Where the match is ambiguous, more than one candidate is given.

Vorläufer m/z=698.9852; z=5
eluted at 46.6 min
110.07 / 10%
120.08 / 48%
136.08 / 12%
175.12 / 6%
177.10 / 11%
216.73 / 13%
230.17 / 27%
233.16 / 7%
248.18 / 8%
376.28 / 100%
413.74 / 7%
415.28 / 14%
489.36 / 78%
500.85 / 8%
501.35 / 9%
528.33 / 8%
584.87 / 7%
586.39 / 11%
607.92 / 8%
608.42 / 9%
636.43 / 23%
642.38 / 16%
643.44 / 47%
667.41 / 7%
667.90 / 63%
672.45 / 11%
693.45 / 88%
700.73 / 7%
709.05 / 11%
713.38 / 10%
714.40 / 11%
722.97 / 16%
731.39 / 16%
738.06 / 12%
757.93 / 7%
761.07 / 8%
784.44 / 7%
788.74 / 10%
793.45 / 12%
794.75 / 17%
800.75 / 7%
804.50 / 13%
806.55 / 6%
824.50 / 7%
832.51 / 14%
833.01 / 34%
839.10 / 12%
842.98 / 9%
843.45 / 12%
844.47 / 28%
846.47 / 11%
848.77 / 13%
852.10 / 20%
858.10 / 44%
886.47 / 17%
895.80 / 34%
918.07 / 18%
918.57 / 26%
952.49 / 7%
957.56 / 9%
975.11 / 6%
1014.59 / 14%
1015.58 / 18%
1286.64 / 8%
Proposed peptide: (tmt)-K(tmt)IEPELDGSSAVTSHDSSTN(deam)GLIGFIK(tmt)
Chance of being right: 0.75
Precursor neutral mass: 3489.890 Da
Assignments:
imm H 110.07
imm F 120.08
whole tag 230.17
y(1) 376.28
b(3)++ 415.28
y(2) 489.36
b(5)++ 528.33
b(6)++ 584.87
y(3) 636.43
b(7)++ 642.38
y(4) 693.45
b(16)+++ 709.05
b(17)+++ 738.06
b(10)++ 757.93
b(11)-H2O++ 784.44
b(11)++ 793.45
b(19)+++ 800.75
b(20)+++ 839.10
b(12)++ 842.98
b(21)+++ 858.10
b(22)+++ 895.80
b(24)+++ 952.49
b(21)++ 1286.64

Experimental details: Sample: Rattus norvegicus. Recorded for this sample: material: adenohypophysis; multiplexed conditions: negative control and GnRH (gonadorelin) treated. Protease used: trypsin. Note that the data were acquired on Q Exactive HF with HCD fragmentation.